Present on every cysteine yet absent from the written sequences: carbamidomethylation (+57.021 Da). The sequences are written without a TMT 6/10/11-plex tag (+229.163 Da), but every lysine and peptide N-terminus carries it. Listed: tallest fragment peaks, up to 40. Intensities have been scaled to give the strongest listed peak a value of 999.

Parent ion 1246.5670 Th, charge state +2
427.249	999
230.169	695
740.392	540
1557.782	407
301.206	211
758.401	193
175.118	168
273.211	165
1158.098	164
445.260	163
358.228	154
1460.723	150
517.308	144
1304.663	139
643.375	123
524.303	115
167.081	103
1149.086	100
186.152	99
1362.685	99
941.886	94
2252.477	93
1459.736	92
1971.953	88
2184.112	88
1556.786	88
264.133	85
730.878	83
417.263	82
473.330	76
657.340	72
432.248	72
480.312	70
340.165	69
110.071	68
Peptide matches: {"AGS(+79.97)PFS(+79.97)PPPSSSSLTGEAAISR": "85%"}
Calculated mass: 2491.1236 Da | Protein: PDZ and LIM domain protein 2 (PDLIM2, Q96JY6) | Residues: 132-153 | Observed mass: 2491.119 Da | Stretches of unproven order: S3-S6, P9-E17, A18-S21
Labelled peaks:
mz,ion
175.118,y1
517.308,y5
1362.685,y14
1459.736,y15
1556.786,y16
301.206,b1
358.228,b2
427.249,b3-H3PO4
524.303,b4-H3PO4
273.211,a1
230.169,tag ion

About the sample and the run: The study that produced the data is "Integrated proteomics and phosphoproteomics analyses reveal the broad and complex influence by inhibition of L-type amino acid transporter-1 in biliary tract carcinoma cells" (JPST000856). Organism(s): Homo sapiens. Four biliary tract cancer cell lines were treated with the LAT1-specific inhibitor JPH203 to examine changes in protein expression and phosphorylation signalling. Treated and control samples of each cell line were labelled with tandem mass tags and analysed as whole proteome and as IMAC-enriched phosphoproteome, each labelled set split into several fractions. For digestion, trypsin was used. Instrument for these spectra: Q Exactive.